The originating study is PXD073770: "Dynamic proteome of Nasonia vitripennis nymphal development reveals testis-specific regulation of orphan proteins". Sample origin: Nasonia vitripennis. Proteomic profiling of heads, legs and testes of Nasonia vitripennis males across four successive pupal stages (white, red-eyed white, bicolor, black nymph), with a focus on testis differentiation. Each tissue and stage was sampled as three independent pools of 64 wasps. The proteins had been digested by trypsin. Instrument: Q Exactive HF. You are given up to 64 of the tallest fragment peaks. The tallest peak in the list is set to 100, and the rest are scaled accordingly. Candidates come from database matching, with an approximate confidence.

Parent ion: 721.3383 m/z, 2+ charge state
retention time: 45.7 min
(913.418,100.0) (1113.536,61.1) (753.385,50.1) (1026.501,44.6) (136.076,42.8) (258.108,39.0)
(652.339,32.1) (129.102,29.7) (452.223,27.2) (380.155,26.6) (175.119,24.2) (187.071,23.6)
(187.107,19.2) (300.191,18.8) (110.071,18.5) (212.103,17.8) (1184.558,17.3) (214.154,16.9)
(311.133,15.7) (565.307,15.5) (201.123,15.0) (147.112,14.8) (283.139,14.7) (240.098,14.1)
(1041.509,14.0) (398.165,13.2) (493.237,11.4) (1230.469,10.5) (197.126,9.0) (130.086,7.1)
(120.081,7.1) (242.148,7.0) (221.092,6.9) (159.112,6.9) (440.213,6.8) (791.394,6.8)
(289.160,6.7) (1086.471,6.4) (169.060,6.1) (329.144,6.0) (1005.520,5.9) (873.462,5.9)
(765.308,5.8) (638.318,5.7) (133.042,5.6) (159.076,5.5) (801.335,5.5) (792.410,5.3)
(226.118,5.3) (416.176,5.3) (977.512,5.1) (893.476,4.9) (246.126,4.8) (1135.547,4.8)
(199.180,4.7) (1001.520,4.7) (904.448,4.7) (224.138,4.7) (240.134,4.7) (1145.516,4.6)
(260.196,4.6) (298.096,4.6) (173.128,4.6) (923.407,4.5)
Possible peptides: {"EGAASLC(+57.02)TSIYNR": "very strong, 99%"}
Theoretical neutral mass: 1440.6667 Da; Mass error: -3.2 ppm; Intensity explained: 60%; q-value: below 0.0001; Protein's organism: Nasonia vitripennis; Order not shown by the fragments: E1-G2
Fragment annotation:
(913.418,100.0)[y7] (1113.536,61.1)[y9] (753.385,50.1)[y6] (1026.501,44.6)[y8] (136.076,42.8)[imm. Y] (258.108,39.0)[b3]
(652.339,32.1)[y5] (129.102,29.7)[unassigned] (452.223,27.2)[y3] (380.155,26.6)[unassigned] (175.119,24.2)[y1] (187.071,23.6)[b2]
(187.107,19.2)[unassigned] (300.191,18.8)[unassigned] (110.071,18.5)[unassigned] (212.103,17.8)[unassigned] (1184.558,17.3)[y10] (214.154,16.9)[unassigned]
(311.133,15.7)[b4-18] (565.307,15.5)[y4] (201.123,15.0)[internal SL] (147.112,14.8)[unassigned] (283.139,14.7)[unassigned] (240.098,14.1)[b3-18]
(1041.509,14.0)[unassigned] (398.165,13.2)[b5-18] (493.237,11.4)[unassigned] (1230.469,10.5)[unassigned] (197.126,9.0)[unassigned] (130.086,7.1)[unassigned]
(120.081,7.1)[unassigned] (242.148,7.0)[unassigned] (221.092,6.9)[unassigned] (159.112,6.9)[unassigned] (440.213,6.8)[unassigned] (791.394,6.8)[unassigned]
(289.160,6.7)[y2] (1086.471,6.4)[unassigned] (169.060,6.1)[b2-18] (329.144,6.0)[b4] (1005.520,5.9)[unassigned] (873.462,5.9)[unassigned]
(765.308,5.8)[unassigned] (638.318,5.7)[unassigned] (133.042,5.6)[imm. C(cam)] (159.076,5.5)[a2] (801.335,5.5)[unassigned] (792.410,5.3)[unassigned]
(226.118,5.3)[unassigned] (416.176,5.3)[b5] (977.512,5.1)[unassigned] (893.476,4.9)[unassigned] (246.126,4.8)[unassigned] (1135.547,4.8)[unassigned]
(199.180,4.7)[unassigned] (1001.520,4.7)[unassigned] (904.448,4.7)[unassigned] (224.138,4.7)[unassigned] (240.134,4.7)[unassigned] (1145.516,4.6)[unassigned]
(260.196,4.6)[unassigned] (298.096,4.6)[unassigned] (173.128,4.6)[internal SL-28] (923.407,4.5)[unassigned]